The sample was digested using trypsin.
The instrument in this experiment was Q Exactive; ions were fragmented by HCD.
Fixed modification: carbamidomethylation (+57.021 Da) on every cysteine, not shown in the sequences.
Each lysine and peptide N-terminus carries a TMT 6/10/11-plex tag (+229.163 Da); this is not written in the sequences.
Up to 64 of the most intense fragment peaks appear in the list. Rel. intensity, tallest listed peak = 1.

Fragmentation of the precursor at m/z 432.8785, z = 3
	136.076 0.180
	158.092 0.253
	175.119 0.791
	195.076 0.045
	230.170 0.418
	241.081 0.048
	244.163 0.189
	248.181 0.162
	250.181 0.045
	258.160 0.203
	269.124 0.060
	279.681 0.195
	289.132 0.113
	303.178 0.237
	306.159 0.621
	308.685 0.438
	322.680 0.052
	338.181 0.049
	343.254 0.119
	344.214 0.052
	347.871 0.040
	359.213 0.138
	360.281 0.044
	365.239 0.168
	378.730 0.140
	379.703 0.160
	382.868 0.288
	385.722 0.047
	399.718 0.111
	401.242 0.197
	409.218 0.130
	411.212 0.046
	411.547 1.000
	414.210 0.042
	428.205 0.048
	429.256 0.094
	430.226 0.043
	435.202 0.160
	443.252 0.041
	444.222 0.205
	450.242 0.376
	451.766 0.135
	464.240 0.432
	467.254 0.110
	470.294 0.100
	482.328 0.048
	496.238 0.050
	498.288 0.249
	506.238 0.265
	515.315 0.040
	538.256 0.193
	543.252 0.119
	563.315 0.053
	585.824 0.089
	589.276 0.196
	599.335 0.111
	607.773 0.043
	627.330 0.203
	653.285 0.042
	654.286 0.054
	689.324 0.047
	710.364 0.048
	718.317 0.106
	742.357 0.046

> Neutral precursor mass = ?
With 1.00728 as the proton mass, (m/z − 1.00728) × 3 = 1295.614 Da.

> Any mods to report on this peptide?
Yes, oxidation on M4.

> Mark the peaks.
175.119 [y1]; 306.159 [y2]; 435.202 [y3]; 506.238 [y4]; 359.213 [b1]; 515.315 [b2]; 258.160 [b2++]; 322.680 [b3++]; 496.238 [b6++]; 158.092 [y1-NH3]; 289.132 [y2-NH3]; 589.276 [y5-CH4SO]; 718.317 [y6-CH4SO]; 498.288 [b2-NH3]; 627.330 [b3-NH3]; 411.547 [precursor-CH4SO+++]; 230.170 [whole tag]

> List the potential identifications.
EREM[+15.9949]AEMR (prob. 0.99)

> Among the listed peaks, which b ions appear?
b1, b2, b3 and b6.

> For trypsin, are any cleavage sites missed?
Missed sites: 1, after R2.